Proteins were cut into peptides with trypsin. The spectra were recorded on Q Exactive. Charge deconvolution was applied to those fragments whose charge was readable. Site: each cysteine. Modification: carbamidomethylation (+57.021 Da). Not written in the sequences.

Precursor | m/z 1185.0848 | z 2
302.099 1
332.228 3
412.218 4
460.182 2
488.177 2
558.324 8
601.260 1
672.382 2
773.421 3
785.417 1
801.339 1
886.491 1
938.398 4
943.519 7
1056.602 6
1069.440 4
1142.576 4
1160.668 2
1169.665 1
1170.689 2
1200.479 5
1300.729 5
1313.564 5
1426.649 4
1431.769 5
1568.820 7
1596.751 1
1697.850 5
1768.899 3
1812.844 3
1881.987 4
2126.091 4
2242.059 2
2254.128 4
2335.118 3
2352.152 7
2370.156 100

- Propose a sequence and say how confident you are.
  DEGWLAEHMMILGLTNPEGKK (very strong)

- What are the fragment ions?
  b3 302.099, y3 332.228, int(PEGK) 412.218, a4 460.182, b4 488.177, y5 558.324, b5 601.260, y7 773.421, b7 801.339, y8 886.491, b8 938.398, y9 943.519, y10 1056.602, b9 1069.440, b10 1200.479, y12 1300.729, b11 1313.564, b12 1426.649, y13 1431.769, y14 1568.820, b14 1596.751, y16 1768.899, y17 1881.987, y20 2254.128

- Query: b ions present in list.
  b3, b4, b5, b7, b8, b9, b10, b11, b12 and b14.

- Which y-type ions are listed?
  y3, y5, y7, y8, y9, y10, y12, y13, y14, y16, y17 and y20.

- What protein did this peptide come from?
  phosphoenolpyruvate carboxykinase (GTP) (NEMVEDRAFT_v1g166171, A7S417), residues 253 to 273.